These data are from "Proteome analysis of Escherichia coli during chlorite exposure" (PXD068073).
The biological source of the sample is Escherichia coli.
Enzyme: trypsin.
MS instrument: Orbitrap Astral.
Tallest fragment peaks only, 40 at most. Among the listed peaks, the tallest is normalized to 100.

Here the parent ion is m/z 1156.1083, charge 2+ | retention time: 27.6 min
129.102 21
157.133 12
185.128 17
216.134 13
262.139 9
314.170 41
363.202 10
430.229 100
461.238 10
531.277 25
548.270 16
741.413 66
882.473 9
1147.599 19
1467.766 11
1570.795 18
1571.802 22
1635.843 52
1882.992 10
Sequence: ALEFSKPAAWQNNLPLTPADK (confidence 0.99)
Mods: none | Chemical formula: C106H163N27O31 | Error: +0.5 ppm | Share of listed intensity explained: 98% | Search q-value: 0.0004 | Protein: Protein-methionine-sulfoxide reductase catalytic subunit MsrP (msrP, Q8XB74) | Position in protein: 63-83 | Organism: Escherichia coli | Residues whose order the peaks leave open: A1-L2, P7-A8, A9-L14, P15-L16, P18-A19, D20-K21
Matched peaks: {"y2+": 262.139, "y4+": 430.229, "y5+": 531.277, "y7+": 741.413, "y13+": 1467.766, "y15+": 1635.843, "y16++": 882.473, "b2+": 185.128, "b3+": 314.170, "b4+": 461.238, "b5+": 548.270, "b14+": 1570.795, "y1-H2O+": 129.102, "a2+": 157.133, "p-NH3++": 1147.599, "SK internal": 216.134, "FSK internal": 363.202, "b14+ M+1": 1571.802}